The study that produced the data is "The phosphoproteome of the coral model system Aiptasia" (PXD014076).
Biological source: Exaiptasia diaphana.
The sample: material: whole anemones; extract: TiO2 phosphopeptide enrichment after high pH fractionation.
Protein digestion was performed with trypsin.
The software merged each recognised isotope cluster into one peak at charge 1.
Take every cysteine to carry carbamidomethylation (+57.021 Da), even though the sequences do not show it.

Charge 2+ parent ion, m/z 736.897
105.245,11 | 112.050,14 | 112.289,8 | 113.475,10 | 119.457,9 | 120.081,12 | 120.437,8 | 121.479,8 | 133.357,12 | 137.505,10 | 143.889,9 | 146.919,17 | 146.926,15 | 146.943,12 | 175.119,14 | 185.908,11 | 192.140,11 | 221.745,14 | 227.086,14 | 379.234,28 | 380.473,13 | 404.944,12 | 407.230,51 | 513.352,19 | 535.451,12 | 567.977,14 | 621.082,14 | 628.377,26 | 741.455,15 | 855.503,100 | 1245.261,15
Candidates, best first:
#1 [Gln->pyro-Glu]-QLS[Phospho]IINIDLPKR | confident, 99%
Molecular formula: C63H110N17O21P; Calculated mass: 1471.7800 Da; Bond coverage: 5 of 11; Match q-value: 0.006; From protein: Phosphorylase b kinase regulatory subunit (A0A913XBP7); Organism: Exaiptasia diaphana
Fragment matches: y(1) 175.119; b(4)-H3PO4 407.230; y(4) 513.352; y(5) 628.377; y(6) 741.455; y(7) 855.503